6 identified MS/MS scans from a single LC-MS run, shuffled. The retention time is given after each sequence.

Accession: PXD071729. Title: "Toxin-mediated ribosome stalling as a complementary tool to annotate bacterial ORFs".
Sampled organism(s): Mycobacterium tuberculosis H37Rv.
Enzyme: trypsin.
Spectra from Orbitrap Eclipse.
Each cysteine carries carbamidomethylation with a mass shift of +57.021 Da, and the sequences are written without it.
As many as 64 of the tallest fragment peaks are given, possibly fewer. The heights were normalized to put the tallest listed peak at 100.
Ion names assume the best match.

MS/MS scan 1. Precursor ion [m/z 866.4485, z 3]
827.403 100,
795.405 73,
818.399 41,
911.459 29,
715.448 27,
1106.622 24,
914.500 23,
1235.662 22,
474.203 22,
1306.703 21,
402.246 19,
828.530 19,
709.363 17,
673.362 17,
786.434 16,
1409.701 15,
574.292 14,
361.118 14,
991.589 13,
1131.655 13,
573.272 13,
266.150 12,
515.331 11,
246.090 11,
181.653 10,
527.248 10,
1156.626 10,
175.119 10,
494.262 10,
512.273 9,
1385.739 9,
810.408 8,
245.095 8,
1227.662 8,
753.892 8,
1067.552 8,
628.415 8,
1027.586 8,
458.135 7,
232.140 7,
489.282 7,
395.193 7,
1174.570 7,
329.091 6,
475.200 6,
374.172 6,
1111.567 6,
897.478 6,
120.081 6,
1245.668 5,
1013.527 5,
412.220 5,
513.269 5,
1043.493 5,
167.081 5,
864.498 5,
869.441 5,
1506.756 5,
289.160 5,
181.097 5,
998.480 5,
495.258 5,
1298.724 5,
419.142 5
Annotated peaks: y8 at 914.500 | b4 at 474.203 | y6 at 673.362 | y7 at 786.434 | y5 at 574.292 | b3 at 361.118 | b5 at 573.272 | b2 at 246.090 | internal-PSNID at 527.248 | y10 at 1156.626 | y1 at 175.119 | y13 at 1385.739 | y11 at 1227.662 | y9 at 1027.586 | y2 at 232.140 | y8-NH3 at 897.478 | internal-PSNI at 412.220 | y12 at 1298.724
Candidate: NMDLVPSNIDLSAAEIQLVNEVGR
Estimated probability: 0.99
RT (min): 113.5

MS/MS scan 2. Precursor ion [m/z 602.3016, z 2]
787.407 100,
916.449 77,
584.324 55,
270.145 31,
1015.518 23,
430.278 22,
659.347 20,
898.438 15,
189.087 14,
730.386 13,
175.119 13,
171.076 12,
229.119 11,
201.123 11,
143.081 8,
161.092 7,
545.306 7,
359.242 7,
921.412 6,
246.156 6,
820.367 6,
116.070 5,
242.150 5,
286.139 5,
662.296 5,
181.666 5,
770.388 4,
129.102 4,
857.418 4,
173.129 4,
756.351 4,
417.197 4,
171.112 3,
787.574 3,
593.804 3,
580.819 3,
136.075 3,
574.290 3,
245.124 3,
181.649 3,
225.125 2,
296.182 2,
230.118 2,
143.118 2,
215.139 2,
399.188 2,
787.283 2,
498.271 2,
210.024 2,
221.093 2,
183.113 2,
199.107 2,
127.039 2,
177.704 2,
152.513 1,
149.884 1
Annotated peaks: y8 at 787.407 | y9 at 916.449 | b3-H2O at 270.145 | y10 at 1015.518 | y4 at 430.278 | y6 at 659.347 | y9-H2O at 898.438 | b2 at 189.087 | y7 at 730.386 | y1 at 175.119 | b2-H2O at 171.076 | internal-VE at 229.119 | internal-TV at 201.123 | a2 at 161.092 | y5 at 545.306 | y3 at 359.242 | y2 at 246.156 | internal-VEG at 286.139 | internal-TV-CO at 173.129 | b4 at 417.197 | b4-H2O at 399.188 | internal-TV-H2O at 183.113
Candidate: STVEGANDALAR
Estimated probability: 0.99
RT (min): 40.0

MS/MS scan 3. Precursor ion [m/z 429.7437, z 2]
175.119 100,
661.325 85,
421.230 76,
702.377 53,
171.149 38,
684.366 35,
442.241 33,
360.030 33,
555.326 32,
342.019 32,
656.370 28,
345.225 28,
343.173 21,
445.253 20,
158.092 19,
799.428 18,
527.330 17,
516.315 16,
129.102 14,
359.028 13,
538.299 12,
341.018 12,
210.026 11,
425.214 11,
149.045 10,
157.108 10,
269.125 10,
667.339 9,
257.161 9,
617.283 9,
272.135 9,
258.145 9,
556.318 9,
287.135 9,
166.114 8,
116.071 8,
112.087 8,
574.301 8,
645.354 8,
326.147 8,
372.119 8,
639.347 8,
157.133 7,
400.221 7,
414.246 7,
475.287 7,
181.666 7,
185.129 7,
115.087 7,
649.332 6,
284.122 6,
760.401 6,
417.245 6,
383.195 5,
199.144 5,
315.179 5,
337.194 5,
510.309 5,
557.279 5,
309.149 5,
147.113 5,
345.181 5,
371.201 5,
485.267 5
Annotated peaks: y1 at 175.119 | precursor-NH3++ at 421.230 | y6 at 702.377 | b6 at 684.366 | b4 at 442.241 | b5 at 555.326 | a6 at 656.370 | b3 at 343.173 | y1-NH3 at 158.092 | a5 at 527.330 | y4 at 516.315 | b5-NH3 at 538.299 | b4-NH3 at 425.214 | y1-H2O at 157.108 | b6-NH3 at 667.339 | y2-NH3 at 287.135 | imm R-NH3 at 112.087 | y5 at 645.354 | b3-NH3 at 326.147 | y3-NH3 at 400.221 | a4 at 414.246 | y3 at 417.245 | a3 at 315.179
Candidate: RGEVLER
Estimated probability: 0.99
RT (min): 24.1

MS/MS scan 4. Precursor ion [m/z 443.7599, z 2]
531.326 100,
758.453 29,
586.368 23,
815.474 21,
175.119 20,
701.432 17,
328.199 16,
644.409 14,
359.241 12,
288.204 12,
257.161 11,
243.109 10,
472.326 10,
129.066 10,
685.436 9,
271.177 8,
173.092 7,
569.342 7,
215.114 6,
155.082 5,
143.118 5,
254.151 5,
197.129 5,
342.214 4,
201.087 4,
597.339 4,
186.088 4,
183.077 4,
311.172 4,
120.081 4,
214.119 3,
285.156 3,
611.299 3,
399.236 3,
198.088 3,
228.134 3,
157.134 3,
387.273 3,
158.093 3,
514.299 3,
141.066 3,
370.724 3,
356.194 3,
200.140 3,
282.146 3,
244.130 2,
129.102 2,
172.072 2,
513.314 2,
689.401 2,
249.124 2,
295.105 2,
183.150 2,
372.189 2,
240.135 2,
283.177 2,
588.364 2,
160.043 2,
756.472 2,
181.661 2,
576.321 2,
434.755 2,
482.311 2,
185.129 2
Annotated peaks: y5 at 531.326 | y8 at 758.453 | y9 at 815.474 | y1 at 175.119 | y7 at 701.432 | a5 at 328.199 | y6 at 644.409 | y2 at 288.204 | y5-H2O++ at 257.161 | b4 at 243.109 | b2 at 129.066 | y2-NH3 at 271.177 | a4 at 215.114 | y7-H2O++ at 342.214 | b3 at 186.088 | internal-GGGL at 285.156 | y9-H2O++ at 399.236 | internal-GGL at 228.134 | y3 at 387.273 | a3 at 158.093 | y5-NH3 at 514.299 | y8-H2O++ at 370.724 | b5 at 356.194 | internal-SGV at 244.130 | internal-GGG at 172.072 | y5-H2O at 513.314 | precursor-H2O++ at 434.755
Candidate: AGGGLSGVLR
Estimated probability: 0.99
Probable second peptide in the scan: EAVNLALR, charge 2, m/z 443.26; its peaks: b2 at 201.087 | y3 at 359.241 | y4 at 472.326 | y5 at 586.368 | y6 at 685.436 | y7 at 756.472
RT (min): 60.3

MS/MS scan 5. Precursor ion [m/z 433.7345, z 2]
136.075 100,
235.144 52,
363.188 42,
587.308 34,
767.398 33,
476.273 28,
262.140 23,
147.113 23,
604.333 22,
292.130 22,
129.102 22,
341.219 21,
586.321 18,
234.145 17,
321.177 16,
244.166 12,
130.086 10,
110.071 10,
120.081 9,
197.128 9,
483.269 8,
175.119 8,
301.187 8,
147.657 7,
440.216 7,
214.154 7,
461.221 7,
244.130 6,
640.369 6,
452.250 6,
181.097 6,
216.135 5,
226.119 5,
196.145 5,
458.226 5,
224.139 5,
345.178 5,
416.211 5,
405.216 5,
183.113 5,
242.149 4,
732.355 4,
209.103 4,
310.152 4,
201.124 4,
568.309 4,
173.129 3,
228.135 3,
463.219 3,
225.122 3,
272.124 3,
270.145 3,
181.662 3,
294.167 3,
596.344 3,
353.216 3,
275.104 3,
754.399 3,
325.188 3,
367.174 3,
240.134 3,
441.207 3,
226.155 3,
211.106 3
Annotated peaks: imm Y at 136.075 | a2 at 235.144 | y3 at 363.188 | y6 at 767.398 | y4 at 476.273 | y2 at 262.140 | y1 at 147.113 | y5 at 604.333 | internal-YQ at 292.130 | y1-H2O at 129.102 | y5-H2O at 586.321 | y1-NH3 at 130.086 | internal-QL-CO at 214.154 | y2-H2O at 244.130 | internal-QLTD at 458.226 | y3-H2O at 345.178 | internal-YQL at 405.216 | internal-QL at 242.149
Candidate: VYQLTDK
Estimated probability: 0.99
RT (min): 39.5

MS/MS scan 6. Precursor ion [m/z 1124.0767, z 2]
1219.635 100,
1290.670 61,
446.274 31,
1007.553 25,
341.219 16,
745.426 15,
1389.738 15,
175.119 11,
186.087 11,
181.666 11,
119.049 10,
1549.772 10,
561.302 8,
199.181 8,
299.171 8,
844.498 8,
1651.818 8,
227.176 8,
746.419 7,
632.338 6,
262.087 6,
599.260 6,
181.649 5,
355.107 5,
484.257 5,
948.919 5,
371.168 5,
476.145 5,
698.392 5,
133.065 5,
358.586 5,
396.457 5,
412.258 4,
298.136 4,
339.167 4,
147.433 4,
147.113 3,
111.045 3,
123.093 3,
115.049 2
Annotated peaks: y11 at 1219.635 | y12 at 1290.670 | y4 at 446.274 | y9 at 1007.553 | b3 at 341.219 | y7 at 745.426 | y13 at 1389.738 | y1 at 175.119 | internal-NA at 186.087 | y14 at 1549.772 | y5 at 561.302 | a2 at 199.181 | internal-LNA at 299.171 | y8 at 844.498 | b2 at 227.176 | y6 at 632.338 | internal-TC at 262.087 | internal-NAGQ at 371.168 | b7 at 698.392 | b4 at 412.258
Candidate: LLNAGQTCVAPDYVLADATVR
Estimated probability: 0.99
RT (min): 95.0